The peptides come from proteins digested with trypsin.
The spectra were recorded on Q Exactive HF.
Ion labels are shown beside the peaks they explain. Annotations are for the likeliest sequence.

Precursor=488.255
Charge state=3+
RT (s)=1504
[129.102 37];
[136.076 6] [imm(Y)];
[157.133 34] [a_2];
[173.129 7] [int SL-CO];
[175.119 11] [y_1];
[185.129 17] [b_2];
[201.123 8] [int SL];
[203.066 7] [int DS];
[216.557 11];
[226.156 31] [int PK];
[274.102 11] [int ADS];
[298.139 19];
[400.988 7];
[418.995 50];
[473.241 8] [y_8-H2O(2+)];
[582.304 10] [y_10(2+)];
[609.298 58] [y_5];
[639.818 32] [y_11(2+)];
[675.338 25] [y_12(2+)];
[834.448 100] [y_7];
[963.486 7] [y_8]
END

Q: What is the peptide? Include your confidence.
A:
#1 IADSLEPKPYSSR (0.99)

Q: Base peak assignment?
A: The signal at m/z 834.448 corresponds to y_7, namely the last 7 residues (PKPYSSR), charge 1+.